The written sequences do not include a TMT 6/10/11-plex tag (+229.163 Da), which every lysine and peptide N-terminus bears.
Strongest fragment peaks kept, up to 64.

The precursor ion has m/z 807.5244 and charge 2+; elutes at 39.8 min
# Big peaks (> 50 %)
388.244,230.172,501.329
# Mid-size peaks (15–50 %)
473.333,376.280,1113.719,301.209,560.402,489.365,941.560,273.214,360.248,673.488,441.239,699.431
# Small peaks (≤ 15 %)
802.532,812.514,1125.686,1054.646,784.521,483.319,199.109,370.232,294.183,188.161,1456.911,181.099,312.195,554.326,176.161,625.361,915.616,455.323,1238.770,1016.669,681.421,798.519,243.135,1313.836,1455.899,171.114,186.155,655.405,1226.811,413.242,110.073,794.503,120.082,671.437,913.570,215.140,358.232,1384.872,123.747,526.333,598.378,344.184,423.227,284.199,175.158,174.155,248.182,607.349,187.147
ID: ASLPTIEIALK
Confidence in the match: 0.70
Next best: ASLPTIELALK 0.25
Leucine and isoleucine cannot be told apart here.
Measured neutral mass: 1613.034 Da
Ion assignments (top candidate):
ion	m/z
b2	388.244
cleaved tag	230.172
b3	501.329
a3	473.333
y1	376.280
y8	1113.719
b1	301.209
y3	560.402
y2	489.365
b7	941.560
a1	273.214
a2	360.248
y4	673.488
internal PTIE	441.239
b5	699.431
y5	802.532
b6	812.514
b9	1125.686
b8	1054.646
y5-H2O	784.521
b3-H2O	483.319
internal PT	199.109
b2-H2O	370.232
internal LPT-H2O	294.183
internal PT-H2O	181.099
internal LPT	312.195
internal PTIEI	554.326
internal PTIEIA	625.361
y6	915.616
b10	1238.770
y7	1016.669
b5-H2O	681.421
p-H2O++	798.519
internal IE	243.135
y10	1313.836
internal PT-CO	171.114
y9	1226.811
b6-H2O	794.503
a5	671.437
a7	913.570
internal TI	215.140
b4	598.378
internal TIE	344.184
internal TI-CO	187.147

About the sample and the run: Enzymatic digestion was performed using trypsin. Fragmentation | HCD.